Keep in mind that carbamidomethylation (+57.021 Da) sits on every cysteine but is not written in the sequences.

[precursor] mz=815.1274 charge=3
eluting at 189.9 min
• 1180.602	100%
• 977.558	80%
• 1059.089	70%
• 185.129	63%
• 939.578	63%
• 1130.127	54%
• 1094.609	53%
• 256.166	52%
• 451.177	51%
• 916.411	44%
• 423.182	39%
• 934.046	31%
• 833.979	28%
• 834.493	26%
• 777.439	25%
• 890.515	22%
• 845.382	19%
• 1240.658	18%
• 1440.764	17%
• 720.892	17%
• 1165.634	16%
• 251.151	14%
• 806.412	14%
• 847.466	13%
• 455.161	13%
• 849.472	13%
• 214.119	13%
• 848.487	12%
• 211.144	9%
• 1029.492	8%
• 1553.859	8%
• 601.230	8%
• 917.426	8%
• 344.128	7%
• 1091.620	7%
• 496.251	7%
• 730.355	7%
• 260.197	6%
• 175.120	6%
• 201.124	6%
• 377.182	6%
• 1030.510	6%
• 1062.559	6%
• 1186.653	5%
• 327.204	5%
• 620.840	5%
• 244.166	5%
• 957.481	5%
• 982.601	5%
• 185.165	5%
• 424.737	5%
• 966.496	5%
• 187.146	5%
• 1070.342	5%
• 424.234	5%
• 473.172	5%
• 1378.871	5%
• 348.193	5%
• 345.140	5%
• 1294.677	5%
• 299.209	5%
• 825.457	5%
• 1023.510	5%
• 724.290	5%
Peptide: LAAAYSSILLSLGEDPQRQGLLK 0.99
Modified residues: none; Molecular formula: C109H183N29O34; Calculated monoisotopic mass: 2442.3482 Da; Error: +5.0 ppm; Explained intensity: 57%; Bonds covered: 13 of 22; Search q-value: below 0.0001; Protein: GTP cyclohydrolase 1 (Gch1, Q05915); Precursor neutral mass: 2442.360 Da; Residues the ladder does not order: S7-I8, S11-L12, G13-D15, P16-G20, L22-K23
Fragment ions:
• 1180.602	100% <unassigned>
• 977.558	80% <y18^2>
• 1059.089	70% <y19^2>
• 185.129	63% <b2>
• 939.578	63% <y8>
• 1130.127	54% <y21^2>
• 1094.609	53% <y20^2>
• 256.166	52% <b3>
• 451.177	51% <unassigned>
• 916.411	44% <unassigned>
• 423.182	39% <unassigned>
• 934.046	31% <y17^2>
• 833.979	28% <y15^2>
• 834.493	26% <unassigned>
• 777.439	25% <y14^2>
• 890.515	22% <b9>
• 845.382	19% <unassigned>
• 1240.658	18% <y11>
• 1440.764	17% <y13>
• 720.892	17% <y13^2>
• 1165.634	16% <y22^2>
• 251.151	14% <unassigned>
• 806.412	14% <unassigned>
• 847.466	13% <unassigned>
• 455.161	13% <unassigned>
• 849.472	13% <unassigned>
• 214.119	13% <internal AAA>
• 848.487	12% <unassigned>
• 211.144	9% <unassigned>
• 1029.492	8% <unassigned>
• 1553.859	8% <y14>
• 601.230	8% <unassigned>
• 917.426	8% <unassigned>
• 344.128	7% <unassigned>
• 1091.620	7% <unassigned>
• 496.251	7% <unassigned>
• 730.355	7% <unassigned>
• 260.197	6% <y2>
• 175.120	6% <unassigned>
• 201.124	6% <internal SI>
• 377.182	6% <internal AAAY>
• 1030.510	6% <unassigned>
• 1062.559	6% <unassigned>
• 1186.653	5% <unassigned>
• 327.204	5% <b4>
• 620.840	5% <y11^2>
• 244.166	5% <unassigned>
• 957.481	5% <unassigned>
• 982.601	5% <unassigned>
• 185.165	5% <unassigned>
• 424.737	5% <unassigned>
• 966.496	5% <unassigned>
• 187.146	5% <y3^2>
• 1070.342	5% <unassigned>
• 424.234	5% <unassigned>
• 473.172	5% <unassigned>
• 1378.871	5% <unassigned>
• 348.193	5% <unassigned>
• 345.140	5% <unassigned>
• 1294.677	5% <unassigned>
• 299.209	5% <a4>
• 825.457	5% <y15-NH3^2>
• 1023.510	5% <unassigned>
• 724.290	5% <unassigned>

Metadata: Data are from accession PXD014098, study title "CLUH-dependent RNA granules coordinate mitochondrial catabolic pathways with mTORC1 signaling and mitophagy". Biological source: Mus musculus. Sample conditions: material: primary hepatocytes; genotype: liver-specific Cluh knockout. Protein digestion was performed with trypsin. The fragmentation method was HCD, and the measurements were made on Q Exactive.